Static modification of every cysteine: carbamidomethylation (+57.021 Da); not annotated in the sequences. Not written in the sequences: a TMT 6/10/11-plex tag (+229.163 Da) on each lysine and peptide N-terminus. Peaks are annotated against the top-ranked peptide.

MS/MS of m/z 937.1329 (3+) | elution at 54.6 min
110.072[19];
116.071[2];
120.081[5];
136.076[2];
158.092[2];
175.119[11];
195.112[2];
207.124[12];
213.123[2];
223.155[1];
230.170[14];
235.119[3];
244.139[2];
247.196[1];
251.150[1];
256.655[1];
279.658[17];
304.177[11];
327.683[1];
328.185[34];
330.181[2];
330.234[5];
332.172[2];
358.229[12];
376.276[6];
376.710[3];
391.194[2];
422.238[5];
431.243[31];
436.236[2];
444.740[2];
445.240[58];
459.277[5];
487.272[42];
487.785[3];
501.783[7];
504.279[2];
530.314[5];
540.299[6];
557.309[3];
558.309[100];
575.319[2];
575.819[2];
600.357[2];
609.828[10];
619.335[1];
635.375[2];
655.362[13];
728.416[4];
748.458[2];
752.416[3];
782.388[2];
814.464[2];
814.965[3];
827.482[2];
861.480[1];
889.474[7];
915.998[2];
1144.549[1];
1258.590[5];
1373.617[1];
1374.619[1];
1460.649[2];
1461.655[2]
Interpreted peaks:
m/z 558.309: b3
m/z 445.240: b6²⁺
m/z 487.272: b2
m/z 110.072: imm(H)
m/z 230.170: intact tag
m/z 655.362: b4
m/z 358.229: b1
m/z 207.124: internal PH-CO
m/z 175.119: y1
m/z 609.828: b9-H2O²⁺
m/z 501.783: b7²⁺
m/z 889.474: b6
m/z 540.299: b3-H2O
m/z 1258.590: y10
m/z 459.277: a2
m/z 120.081: imm(F)
m/z 530.314: a3
m/z 330.234: a1
m/z 235.119: internal PH
m/z 752.416: b5
m/z 1461.655: y12+i
m/z 575.819: b8²⁺+i
m/z 136.076: imm(Y)
m/z 575.319: b8²⁺
m/z 1460.649: y12
m/z 158.092: y1-NH3
m/z 504.279: y4
m/z 391.194: y3
m/z 782.388: y6
m/z 436.236: b6-H2O²⁺
m/z 332.172: internal PPH
m/z 195.112: internal PP
m/z 1374.619: y11+i
m/z 1373.617: y11
m/z 223.155: internal HI-CO
m/z 1144.549: y9
m/z 861.480: a6
m/z 251.150: internal HI
Candidate: QEAPPHIFSISDNAYQFMLTDR (confidence 99%)
Formula: C123[13C]4H190N31[15N]O38S; Observed mass: 2808.377 Da

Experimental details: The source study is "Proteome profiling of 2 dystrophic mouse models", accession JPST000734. Taxonomy: Mus musculus. Sample details: strain: C57BL/6 background; material: tibialis anterior muscle; health: mixed: healthy and Duchenne muscular dystrophy models; time: 80 weeks of age; multiplexed genotypes: wild type, mdx, mdx52 (3 mice each); fraction: IEF fraction 36. The digest was prepared with trypsin. For these measurements the instrument was Q Exactive and fragmentation was done by HCD.